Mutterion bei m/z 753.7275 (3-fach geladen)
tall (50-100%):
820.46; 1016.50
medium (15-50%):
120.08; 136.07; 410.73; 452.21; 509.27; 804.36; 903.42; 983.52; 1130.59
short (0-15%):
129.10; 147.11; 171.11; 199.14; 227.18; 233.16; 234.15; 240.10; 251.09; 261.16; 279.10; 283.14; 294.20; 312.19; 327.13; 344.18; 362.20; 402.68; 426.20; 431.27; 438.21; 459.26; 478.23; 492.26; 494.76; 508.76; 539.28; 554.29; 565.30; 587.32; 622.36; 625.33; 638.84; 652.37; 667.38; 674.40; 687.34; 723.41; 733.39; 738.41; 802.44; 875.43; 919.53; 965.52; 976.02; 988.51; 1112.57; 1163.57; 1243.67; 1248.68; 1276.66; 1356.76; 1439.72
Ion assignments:
mz,ion
120.08,F immonium
136.07,Y immonium
227.18,int. II
234.15,y2
279.10,b2
362.20,y3
402.68,b7 2+
410.73,y7 2+
426.20,int. PNDV
452.21,b8 2+
459.26,int. PTLF
478.23,b4
492.26,y8 2+
508.76,b9 2+
509.27,y4
539.28,int. PNDVI
565.30,b10 2+
587.32,int. PTLFQ
622.36,y5
638.84,b11 2+
652.37,int. PNDVII
723.41,y6
802.44,y7-H2O
804.36,b7
820.46,y7
875.43,a8
903.42,b8
965.52,y8-H2O
983.52,y8
988.51,a9
1016.50,b9
1112.57,b10-NH3
1130.59,y9
1243.67,y10
1276.66,b11
1356.76,y11
1439.72,b12
Top hit: YDAKPNDVIIFYPTLFQSK (confidence 99%)
Formula: C108H159N23O30; Bonds covered: 13 of 18; Protein match: Protein disulfide-isomerase (HPBE_LOCUS6143, A0A183FHB8); Protein positions: 308-326; Protein's organism: Heligmosomoides polygyrus; Neutral mass: 2258.161 Da; Residues whose order the peaks leave open: Y1-D2, A3-K4, P5-D7, S18-K19

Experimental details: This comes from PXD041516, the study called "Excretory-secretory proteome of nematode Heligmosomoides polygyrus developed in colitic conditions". The sample originates from Heligmosomoides polygyrus bakeri. Digestion enzyme: trypsin. For these measurements the instrument was LTQ Orbitrap Elite.